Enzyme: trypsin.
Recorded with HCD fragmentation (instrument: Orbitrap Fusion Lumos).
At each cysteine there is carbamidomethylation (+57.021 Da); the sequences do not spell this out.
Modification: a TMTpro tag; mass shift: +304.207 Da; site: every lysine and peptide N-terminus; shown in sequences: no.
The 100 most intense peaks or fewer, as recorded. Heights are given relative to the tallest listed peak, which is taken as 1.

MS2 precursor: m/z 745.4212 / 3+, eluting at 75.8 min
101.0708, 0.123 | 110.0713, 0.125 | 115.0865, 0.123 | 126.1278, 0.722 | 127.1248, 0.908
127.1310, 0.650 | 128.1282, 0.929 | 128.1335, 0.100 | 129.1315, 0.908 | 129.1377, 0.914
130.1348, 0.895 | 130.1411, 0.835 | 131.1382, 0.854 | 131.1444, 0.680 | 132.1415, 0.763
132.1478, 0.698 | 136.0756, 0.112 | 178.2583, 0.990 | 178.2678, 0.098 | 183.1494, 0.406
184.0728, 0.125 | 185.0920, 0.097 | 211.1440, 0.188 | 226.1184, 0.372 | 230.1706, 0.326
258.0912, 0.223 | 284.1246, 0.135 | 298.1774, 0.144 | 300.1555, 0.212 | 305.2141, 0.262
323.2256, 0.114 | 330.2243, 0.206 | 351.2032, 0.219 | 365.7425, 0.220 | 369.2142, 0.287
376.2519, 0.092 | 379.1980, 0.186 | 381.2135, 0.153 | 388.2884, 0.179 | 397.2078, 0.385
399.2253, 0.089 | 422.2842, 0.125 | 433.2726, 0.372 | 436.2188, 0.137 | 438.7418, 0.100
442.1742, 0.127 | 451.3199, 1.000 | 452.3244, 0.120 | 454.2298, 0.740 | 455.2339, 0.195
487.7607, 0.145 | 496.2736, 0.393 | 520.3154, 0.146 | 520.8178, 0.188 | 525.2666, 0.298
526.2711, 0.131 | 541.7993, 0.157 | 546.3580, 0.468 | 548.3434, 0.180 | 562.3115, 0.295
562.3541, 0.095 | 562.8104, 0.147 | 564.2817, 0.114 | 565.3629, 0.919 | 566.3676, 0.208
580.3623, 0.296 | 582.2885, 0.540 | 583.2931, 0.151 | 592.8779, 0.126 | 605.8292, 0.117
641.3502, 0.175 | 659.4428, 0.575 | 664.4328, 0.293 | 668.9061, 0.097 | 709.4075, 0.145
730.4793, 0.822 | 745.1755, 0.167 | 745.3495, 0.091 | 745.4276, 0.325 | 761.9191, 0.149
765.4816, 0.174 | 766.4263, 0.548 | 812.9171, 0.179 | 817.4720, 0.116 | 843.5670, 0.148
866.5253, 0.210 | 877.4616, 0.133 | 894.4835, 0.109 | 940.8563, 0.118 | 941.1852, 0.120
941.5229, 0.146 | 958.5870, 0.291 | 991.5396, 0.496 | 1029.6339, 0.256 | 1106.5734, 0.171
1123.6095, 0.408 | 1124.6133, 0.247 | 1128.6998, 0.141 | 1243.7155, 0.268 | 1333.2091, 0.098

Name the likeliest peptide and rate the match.
QLLALDAVDPQGEEK, very high

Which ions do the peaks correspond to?
y1 451.3199; y2 580.3623; y3 709.4075; y4 766.4263; y5 894.4835; y6 991.5396; y6^2 496.2736; y7 1106.5734; b1 433.2726; b2 546.3580; b3 659.4428; b4 730.4793; b5 843.5670; b6 958.5870; b7 1029.6339; b8 1128.6998; b9 1243.7155; y2-H2O 562.3541; y5-NH3 877.4616; y5-H2O^2 438.7418; y6-NH3^2 487.7607; parent^3 745.4276; int ALD 300.1555; int LDAV 399.2253; imm. Q 101.0708; whole tag 305.2141; reporter ion 126.1278; reporter ion 127.1248; reporter ion 127.1310; reporter ion 128.1282; reporter ion 128.1335; reporter ion 129.1315; reporter ion 129.1377; reporter ion 130.1348; reporter ion 130.1411; reporter ion 131.1382; reporter ion 131.1444; reporter ion 132.1415; reporter ion 132.1478; y1 isotope 452.3244